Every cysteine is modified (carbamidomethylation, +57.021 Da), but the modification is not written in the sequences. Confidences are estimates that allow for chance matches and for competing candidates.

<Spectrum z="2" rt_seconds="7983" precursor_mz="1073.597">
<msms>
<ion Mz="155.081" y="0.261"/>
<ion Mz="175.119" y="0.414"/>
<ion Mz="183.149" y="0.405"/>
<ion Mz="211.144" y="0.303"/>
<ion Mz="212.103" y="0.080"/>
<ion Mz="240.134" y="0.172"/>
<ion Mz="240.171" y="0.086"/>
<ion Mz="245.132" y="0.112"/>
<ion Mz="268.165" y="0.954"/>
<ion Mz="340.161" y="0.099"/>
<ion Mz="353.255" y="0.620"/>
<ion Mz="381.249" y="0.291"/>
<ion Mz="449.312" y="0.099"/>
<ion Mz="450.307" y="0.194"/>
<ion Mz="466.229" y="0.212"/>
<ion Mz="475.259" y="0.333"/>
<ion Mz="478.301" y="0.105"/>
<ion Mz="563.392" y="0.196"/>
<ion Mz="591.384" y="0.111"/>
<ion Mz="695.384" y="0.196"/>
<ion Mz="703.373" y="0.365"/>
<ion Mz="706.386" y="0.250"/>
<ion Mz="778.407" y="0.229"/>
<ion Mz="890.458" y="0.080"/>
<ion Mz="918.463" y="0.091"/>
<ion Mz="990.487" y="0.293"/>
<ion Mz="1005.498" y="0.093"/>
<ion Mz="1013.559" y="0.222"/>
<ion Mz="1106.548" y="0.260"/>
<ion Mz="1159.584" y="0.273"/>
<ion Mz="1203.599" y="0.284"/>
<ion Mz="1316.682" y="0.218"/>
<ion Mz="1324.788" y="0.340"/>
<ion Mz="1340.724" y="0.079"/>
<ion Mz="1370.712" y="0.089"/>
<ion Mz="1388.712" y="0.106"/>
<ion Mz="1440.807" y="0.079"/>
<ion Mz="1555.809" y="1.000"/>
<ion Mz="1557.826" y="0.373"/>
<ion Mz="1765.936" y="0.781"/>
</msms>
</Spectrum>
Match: LPGLPLPAALNVTADLDQATR
How sure: 0.99
PTMs: none | Calculated mass: 2145.1794 Da | Bond coverage: 11 of 20 | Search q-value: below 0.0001 | Species: Ruegeria pomeroyi | Residues whose order the peaks leave open: L1-P2, P7-A9, N11-V12, T13-D15, L16-D17, Q18-T20
Identified fragments: 1555.81 y15, 268.17 b3, 1765.94 y17, 353.26 a4, 175.12 y1, 183.15 a2, 703.37 y6, 475.26 y4, 211.14 b2, 990.49 y9, 381.25 b4, 1203.60 y11, 155.08 int(PG), 778.41 y15^2+, 1316.68 y12, 563.39 a6, 450.31 a5, 240.13 int(PAA), 591.38 b6, 478.30 b5, 240.17 a3
Probable co-eluting peptide: AAELYFGQPDPAPGPVDIFQTSPDGFVIDR [z=3] - 706.39 y6, 918.46 y8, 1005.50 y9, 1106.55 y10

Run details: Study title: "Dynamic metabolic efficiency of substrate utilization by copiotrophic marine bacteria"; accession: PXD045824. Organisms in this study: Alteromonas macleodii and Ruegeria pomeroyi DSS-3. Enzyme used for proteolysis: trypsin. The spectra were recorded on Orbitrap Fusion.